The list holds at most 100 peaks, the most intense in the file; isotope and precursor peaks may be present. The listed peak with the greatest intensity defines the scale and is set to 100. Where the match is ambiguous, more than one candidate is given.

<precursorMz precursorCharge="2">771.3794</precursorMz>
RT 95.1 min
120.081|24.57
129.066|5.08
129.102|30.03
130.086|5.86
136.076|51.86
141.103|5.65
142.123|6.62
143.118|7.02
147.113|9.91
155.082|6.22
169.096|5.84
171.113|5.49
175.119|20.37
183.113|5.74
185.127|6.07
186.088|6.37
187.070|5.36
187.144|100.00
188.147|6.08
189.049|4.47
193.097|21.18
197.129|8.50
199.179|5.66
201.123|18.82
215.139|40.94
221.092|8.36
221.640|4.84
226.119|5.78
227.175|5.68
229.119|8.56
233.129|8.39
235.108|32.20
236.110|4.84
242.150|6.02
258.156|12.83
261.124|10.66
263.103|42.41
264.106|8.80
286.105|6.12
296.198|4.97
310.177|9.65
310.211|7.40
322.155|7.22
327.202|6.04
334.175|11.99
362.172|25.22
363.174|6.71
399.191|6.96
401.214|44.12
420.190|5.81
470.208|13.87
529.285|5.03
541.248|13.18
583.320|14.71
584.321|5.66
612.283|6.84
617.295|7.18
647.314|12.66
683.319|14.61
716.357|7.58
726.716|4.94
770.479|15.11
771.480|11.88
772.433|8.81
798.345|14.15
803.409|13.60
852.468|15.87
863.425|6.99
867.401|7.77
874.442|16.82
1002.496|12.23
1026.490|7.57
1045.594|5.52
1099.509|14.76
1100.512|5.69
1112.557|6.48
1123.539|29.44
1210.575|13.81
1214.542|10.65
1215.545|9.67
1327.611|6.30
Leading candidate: TIIDSTLDAAAC[Carbamidomethyl]YK
Probability: 99%
Modifications: carbamidomethylation on C12; Monoisotopic mass: 1540.7443 Da; Precursor error: -0.0 ppm; Share of listed intensity explained: 36%; Precursor neutral mass: 1540.744 Da
Peak identities:
129.102: y1-H2O
130.086: y1-NH3
136.076: Y immonium
147.113: y1
187.144: a2
188.147: a2+i
197.129: b2-H2O
215.139: b2
310.177: y2
310.211: b3-H2O
470.208: y3
541.248: y4
612.283: y5
683.319: y6
798.345: y7
1099.509: y10
1100.512: y10+i
1214.542: y11
1215.545: y11+i
1327.611: y12

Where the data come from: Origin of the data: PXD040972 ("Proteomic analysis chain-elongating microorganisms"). Protease used: trypsin. The mass spectrometer used was Q Exactive, with HCD as the fragmentation method.